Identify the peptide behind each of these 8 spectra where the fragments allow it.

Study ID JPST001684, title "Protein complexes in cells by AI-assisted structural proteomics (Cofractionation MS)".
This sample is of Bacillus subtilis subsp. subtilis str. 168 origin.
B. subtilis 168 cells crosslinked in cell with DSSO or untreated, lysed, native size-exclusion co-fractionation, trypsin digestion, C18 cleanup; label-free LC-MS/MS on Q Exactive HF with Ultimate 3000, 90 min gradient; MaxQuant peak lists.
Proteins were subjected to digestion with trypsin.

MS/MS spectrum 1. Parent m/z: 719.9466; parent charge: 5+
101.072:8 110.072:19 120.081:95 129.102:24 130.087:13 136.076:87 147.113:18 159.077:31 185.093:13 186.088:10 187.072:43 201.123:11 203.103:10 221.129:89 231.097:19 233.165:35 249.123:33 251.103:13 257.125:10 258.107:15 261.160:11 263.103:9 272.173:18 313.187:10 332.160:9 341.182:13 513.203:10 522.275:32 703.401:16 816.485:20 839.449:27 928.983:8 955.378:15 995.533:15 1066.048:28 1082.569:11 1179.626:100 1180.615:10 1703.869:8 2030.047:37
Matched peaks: 147.113 = y1 +K; 703.401 = y6; 816.485 = y7 +L; 2030.047 = y18; 1066.048 = y19++ +T; 187.072 = b2 +DA; 258.107 = b3 +A; 955.378 = b9; 129.102 = y1-H2O; 130.087 = y1-NH3; 159.077 = a2; 186.088 = int. GQ; 201.123 = int. VT; 221.129 = int. TF-CO; 249.123 = int. TF; 251.103 = int. YS; 257.125 = int. AGQ; 263.103 = int. FD; 513.203 = int. YSFD; 101.072 = Q immonium; 110.072 = H immonium; 120.081 = F immonium; 136.076 = Y immonium
Peptide call: DAAGQYSFDYVTFTSSSTVHTFMHVLGEELKK (highly likely)
Elemental formula: C162H239N39O52S
Neutral mass: 3594.697 Da
Order not fixed by the main ion series: D1-A2, G4-D9, Y10-F13, S15-V25, G27-K31

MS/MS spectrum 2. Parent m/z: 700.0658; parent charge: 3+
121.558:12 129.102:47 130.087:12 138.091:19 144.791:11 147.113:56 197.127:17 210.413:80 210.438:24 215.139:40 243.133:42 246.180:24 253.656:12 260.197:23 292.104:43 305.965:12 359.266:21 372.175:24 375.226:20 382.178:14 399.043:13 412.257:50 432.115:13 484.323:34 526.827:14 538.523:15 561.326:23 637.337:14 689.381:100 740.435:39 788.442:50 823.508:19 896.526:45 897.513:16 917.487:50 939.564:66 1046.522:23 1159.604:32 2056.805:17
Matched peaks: 147.113 = y1 +K; 939.564 = y9; 526.827 = y10++ +I; 1046.522 = b9; 1159.604 = b10 +I; 129.102 = y1-H2O; 130.087 = y1-NH3
Peptide call: YGIPEKMNLIKGKISAHAK (about even)
Neutral mass: 2097.176 Da

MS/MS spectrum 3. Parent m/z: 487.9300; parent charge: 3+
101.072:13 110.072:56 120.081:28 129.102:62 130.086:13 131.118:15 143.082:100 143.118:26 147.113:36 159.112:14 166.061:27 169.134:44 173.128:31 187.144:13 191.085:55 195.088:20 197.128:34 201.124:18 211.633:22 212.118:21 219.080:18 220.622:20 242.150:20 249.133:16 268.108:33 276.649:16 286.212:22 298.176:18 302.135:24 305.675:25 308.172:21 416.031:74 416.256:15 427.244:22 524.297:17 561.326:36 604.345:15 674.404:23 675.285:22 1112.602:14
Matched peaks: 147.113 = y1 +K; 561.326 = y5; 674.404 = y6 +I; 675.285 = b5; 129.102 = y1-H2O; 130.086 = y1-NH3; 101.072 = Q immonium
Peptide call: M(+15.99)NRQELITEALK (highly likely)
Elemental formula: C61H108N18O21S
Neutral mass: 1460.768 Da
Order not fixed by the main ion series: M1-E5, T8-L11

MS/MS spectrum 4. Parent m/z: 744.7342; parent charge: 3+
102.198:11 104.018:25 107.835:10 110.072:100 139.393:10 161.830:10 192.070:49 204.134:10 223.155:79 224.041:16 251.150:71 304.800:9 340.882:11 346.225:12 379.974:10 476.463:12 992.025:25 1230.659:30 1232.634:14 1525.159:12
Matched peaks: 1230.659 = y11; 251.150 = b2 +HI; 346.225 = b3-H2O; 223.155 = a2; 110.072 = H immonium
Peptide call: HIIATSIEHPSVTESLEQLK (about even)
Neutral mass: 2231.181 Da

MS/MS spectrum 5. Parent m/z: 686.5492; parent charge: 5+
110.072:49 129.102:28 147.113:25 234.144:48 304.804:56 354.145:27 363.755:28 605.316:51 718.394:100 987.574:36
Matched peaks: 147.113 = y1 +K; 234.144 = y2 +S; 605.316 = y5 +EEL; 718.394 = y6 +I; 987.574 = y9 +GVL; 354.145 = b6++; 129.102 = y1-H2O; 110.072 = H immonium
Peptide call: HSDTEHVLLFDMHHIISDGASVGVLIEELSK (about even)
Neutral mass: 3427.710 Da

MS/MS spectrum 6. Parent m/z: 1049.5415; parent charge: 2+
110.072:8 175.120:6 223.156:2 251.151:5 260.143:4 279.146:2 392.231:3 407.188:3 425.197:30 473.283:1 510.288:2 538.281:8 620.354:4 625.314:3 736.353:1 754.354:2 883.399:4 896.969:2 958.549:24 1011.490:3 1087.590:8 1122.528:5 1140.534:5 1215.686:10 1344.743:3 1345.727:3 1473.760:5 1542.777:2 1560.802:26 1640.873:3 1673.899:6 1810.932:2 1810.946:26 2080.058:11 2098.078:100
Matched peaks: 175.120 = y1 +R; 473.283 = y4 +NAI; 620.354 = y5 +F; 958.549 = y8 +PQI; 1087.590 = y9 +E; 1215.686 = y10 +K; 1473.760 = y12 +EE; 1560.802 = y13 +S; 1673.899 = y14 +L; 1810.946 = y15 +H; 425.197 = b3 +C[+71.0371]IH; 538.281 = b4 +L; 625.314 = b5 +S; 754.354 = b6 +E; 883.399 = b7 +E; 1011.490 = b8 +K; 1140.534 = b9 +E; 1542.777 = y13-H2O; 896.969 = y15-H2O++; 407.188 = b3-H2O; 736.353 = b6-H2O; 1122.528 = b9-H2O; 260.143 = a2; 510.288 = a4; 2098.078 = precursor; 223.156 = int. IH-CO; 251.151 = int. IH; 110.072 = H immonium
Peptide call: C[+71.0371]IHLSEEKEPQIFNAIR (highly likely)
Neutral mass: 2097.068 Da

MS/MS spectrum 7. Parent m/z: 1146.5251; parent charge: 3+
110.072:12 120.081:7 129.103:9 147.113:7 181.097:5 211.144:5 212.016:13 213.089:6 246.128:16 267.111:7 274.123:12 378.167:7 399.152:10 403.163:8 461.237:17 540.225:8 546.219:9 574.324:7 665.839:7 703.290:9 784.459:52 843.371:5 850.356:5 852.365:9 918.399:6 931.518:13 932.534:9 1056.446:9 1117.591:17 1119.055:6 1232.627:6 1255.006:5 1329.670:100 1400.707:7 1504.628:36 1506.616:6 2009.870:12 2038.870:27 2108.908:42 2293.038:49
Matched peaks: 147.113 = y1 +K; 461.237 = y4 +NAE; 574.324 = y5 +I; 784.459 = y7 +PI; 931.518 = y8 +F; 1117.591 = y10 +AD; 1232.627 = y11 +D; 1329.670 = y12 +P; 1400.707 = y13 +A; 274.123 = b2 +C[+71.0371]V; 403.163 = b3 +E; 540.225 = b4 +H; 703.290 = b5 +Y; 850.356 = b6 +F; 1504.628 = b11; 2108.908 = b17; 129.103 = y1-H2O; 246.128 = a2; 211.144 = int. PI; 213.089 = int. PD; 267.111 = int. EH; 399.152 = int. PDAD; 546.219 = int. PDADF; 110.072 = H immonium; 120.081 = F immonium
Peptide call: C[+71.0371]VEHYFKHEEMPTMGFAPDADFPIINAEK (highly likely)
Neutral mass: 3436.553 Da

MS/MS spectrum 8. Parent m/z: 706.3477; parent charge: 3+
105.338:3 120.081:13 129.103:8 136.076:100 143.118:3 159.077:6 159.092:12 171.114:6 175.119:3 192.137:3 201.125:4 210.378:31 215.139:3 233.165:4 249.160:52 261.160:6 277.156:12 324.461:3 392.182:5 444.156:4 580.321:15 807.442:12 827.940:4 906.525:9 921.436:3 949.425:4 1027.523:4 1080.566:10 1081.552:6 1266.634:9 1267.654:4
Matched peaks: 580.321 = y5; 807.442 = y7 +NI; 906.525 = y8 +V; 1080.566 = y9 +C[+71.0371]; 1266.634 = y10 +W; 277.156 = b2 +YL; 392.182 = b3 +D; 129.103 = y1-H2O; 249.160 = a2; 143.118 = int. GL-CO; 171.114 = int. GL; 136.076 = Y immonium; 159.092 = W immonium
Peptide call: YLDAMSGLWC[+71.0371]VNIGYGRK (highly likely)
Neutral mass: 2116.021 Da